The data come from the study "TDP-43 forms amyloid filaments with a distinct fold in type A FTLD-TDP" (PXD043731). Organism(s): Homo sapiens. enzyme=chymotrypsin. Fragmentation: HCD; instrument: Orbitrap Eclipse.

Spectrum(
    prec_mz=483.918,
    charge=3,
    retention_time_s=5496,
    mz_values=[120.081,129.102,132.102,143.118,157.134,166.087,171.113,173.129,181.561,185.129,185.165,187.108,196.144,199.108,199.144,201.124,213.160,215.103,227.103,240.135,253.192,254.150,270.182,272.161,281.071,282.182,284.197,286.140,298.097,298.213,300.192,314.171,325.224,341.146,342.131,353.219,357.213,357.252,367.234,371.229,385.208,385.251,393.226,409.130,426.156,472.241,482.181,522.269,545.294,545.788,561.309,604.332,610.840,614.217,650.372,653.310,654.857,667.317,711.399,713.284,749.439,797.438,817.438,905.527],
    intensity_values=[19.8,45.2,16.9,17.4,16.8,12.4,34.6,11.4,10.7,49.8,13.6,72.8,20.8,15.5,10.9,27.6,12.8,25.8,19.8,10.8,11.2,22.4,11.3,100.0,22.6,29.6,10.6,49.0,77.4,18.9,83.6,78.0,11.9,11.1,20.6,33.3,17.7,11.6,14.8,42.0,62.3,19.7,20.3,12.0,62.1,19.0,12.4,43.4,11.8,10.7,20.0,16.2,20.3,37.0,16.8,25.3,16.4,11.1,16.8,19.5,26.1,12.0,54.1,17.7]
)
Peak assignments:
| m/z | ion |
|---|---|
| 166.09 | y1 |
| 393.23 | y3 |
| 522.27 | y4 |
| 653.31 | y5 |
| 199.11 | b2 |
| 270.18 | b5 2+ |
| 797.44 | b7 |
| 171.11 | a2 |
| 120.08 | Imm-F |
Candidates, best first:
* TPKVLEEMEARF (confidence 90%)
From protein: Protein lin-7 homolog A (LIN7A, O14910); Taxon: Homo sapiens; Measured neutral mass: 1448.732 Da